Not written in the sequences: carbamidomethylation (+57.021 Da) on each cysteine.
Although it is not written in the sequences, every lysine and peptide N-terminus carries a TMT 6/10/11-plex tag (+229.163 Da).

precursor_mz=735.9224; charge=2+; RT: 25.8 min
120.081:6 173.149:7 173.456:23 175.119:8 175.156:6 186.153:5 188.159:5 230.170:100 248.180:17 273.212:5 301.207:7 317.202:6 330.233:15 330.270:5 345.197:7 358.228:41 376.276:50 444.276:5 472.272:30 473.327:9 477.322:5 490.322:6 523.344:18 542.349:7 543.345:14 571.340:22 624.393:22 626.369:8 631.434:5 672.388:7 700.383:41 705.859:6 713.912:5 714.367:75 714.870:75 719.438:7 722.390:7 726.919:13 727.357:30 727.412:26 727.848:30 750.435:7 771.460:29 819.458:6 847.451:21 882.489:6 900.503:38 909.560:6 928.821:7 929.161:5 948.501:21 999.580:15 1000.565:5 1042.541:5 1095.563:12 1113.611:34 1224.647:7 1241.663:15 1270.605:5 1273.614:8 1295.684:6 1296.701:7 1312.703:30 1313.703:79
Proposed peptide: QNVEFTFK - 99%
PTMs: only the fixed ones | Mass error: +1.2 ppm | Cleavages seen: 7 of 7 | Organism: Homo sapiens | Observed mass: 1469.830 Da | Residues whose order the peaks leave open: none
Marked peaks:
120.081 6 immonium F
173.149 7 unknown
173.456 23 unknown
175.119 8 unknown
175.156 6 unknown
186.153 5 unknown
188.159 5 unknown
230.170 100 intact tag
248.180 17 unknown
273.212 5 unknown
301.207 7 unknown
317.202 6 unknown
330.233 15 a1
330.270 5 unknown
345.197 7 unknown
358.228 41 b1
376.276 50 y1
444.276 5 a2
472.272 30 b2
473.327 9 unknown
477.322 5 unknown
490.322 6 unknown
523.344 18 y2
542.349 7 unknown
543.345 14 a3
571.340 22 b3
624.393 22 y3
626.369 8 unknown
631.434 5 unknown
672.388 7 a4
700.383 41 b4
705.859 6 unknown
713.912 5 unknown
714.367 75 unknown
714.870 75 unknown
719.438 7 unknown
722.390 7 unknown
726.919 13 precursor-H2O^2
727.357 30 unknown
727.412 26 precursor-NH3^2
727.848 30 unknown
750.435 7 unknown
771.460 29 y4
819.458 6 a5
847.451 21 b5
882.489 6 y5-H2O
900.503 38 y5
909.560 6 unknown
928.821 7 unknown
929.161 5 unknown
948.501 21 b6
999.580 15 y6
1000.565 5 unknown
1042.541 5 unknown
1095.563 12 b7
1113.611 34 y7
1224.647 7 unknown
1241.663 15 unknown
1270.605 5 unknown
1273.614 8 unknown
1295.684 6 unknown
1296.701 7 unknown
1312.703 30 unknown
1313.703 79 unknown

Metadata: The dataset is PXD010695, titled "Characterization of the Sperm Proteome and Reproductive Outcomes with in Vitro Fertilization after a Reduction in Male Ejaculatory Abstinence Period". Sample species: Homo sapiens. Conditions of this sample: material: sperm from semen; clinical group: normal. Enzyme: trypsin. Acquisition: HCD on Orbitrap Fusion.